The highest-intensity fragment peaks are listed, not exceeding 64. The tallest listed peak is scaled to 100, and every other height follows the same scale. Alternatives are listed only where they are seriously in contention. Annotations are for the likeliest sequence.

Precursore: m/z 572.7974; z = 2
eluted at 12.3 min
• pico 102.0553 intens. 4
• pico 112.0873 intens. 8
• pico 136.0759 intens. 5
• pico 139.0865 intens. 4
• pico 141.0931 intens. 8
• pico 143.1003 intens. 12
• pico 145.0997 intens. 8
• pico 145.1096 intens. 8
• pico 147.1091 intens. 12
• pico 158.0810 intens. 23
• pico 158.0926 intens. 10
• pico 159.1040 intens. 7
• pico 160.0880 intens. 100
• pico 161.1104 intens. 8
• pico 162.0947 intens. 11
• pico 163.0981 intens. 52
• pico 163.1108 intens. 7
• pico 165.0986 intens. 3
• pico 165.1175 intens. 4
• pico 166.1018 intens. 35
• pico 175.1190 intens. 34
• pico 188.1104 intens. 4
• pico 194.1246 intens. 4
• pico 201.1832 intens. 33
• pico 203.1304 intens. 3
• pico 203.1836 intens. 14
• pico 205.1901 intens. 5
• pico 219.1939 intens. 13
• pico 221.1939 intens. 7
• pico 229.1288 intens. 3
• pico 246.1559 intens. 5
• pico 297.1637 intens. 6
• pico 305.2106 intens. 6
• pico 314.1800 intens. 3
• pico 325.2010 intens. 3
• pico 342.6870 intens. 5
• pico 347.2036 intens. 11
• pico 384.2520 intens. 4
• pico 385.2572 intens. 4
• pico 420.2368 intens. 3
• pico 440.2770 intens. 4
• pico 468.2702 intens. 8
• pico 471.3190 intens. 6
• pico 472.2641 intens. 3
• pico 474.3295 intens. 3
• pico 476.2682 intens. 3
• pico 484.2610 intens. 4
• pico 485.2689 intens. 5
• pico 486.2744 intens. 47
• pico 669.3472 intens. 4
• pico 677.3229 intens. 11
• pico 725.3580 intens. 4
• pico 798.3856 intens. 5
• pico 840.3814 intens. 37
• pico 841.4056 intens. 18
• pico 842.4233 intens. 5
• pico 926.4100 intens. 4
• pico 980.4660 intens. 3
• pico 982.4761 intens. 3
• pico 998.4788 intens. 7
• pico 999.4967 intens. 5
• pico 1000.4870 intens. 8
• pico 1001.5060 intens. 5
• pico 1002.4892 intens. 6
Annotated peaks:
y1 +R 175.1190
y2 +A 246.1559
y3 +T 347.2036
y6 +SNE 677.3229
b1 +(+304.21)-Y 468.2702
b3 +SN 669.3472
b4 +E 798.3856
y1-NH3 158.0926
y2-NH3 229.1288
a1 440.2770
Imm-E 102.0553
Imm-R-NH3 112.0873
Imm-Y 136.0759
whole tag 305.2106
Possible sequences:
#1 (+304.21)-YSNETAR, probability 0.90
Modifications: an iTRAQ 8-plex tag on the N-terminus | Chemical formula: C41[13C]7H77N14[15N]O17 | Theoretical neutral mass: 1143.5827 Da | Precursor error: -2.1 ppm | Share of listed intensity explained: 17% | Backbone bonds with an ion: 5 of 6 | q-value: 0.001 | Protein: Extracellular solute-binding protein (MAE_25130, B0JHI3) | Species: Microcystis aeruginosa | Residues whose order the peaks leave open: S2-N3

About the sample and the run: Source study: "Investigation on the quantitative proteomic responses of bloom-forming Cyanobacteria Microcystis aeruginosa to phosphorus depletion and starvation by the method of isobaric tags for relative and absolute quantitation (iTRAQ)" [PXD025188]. Species of origin: Microcystis aeruginosa. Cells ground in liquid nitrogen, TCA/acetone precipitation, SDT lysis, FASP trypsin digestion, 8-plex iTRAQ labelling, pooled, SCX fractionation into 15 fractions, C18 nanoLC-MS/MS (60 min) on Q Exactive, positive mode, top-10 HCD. Sample details: strain: FACHB-905; material: cells; medium: BG-11 with varied phosphorus; time: 7 days; mixed conditions: phosphorus 5.4 mg/L (2 replicates), 0.054 mg/L (3 replicates), 0 mg/L (3 replicates); fraction: SCX fraction 7. Enzyme: trypsin. The peptide ions were fragmented by HCD; the mass spectrometer was Q Exactive HF.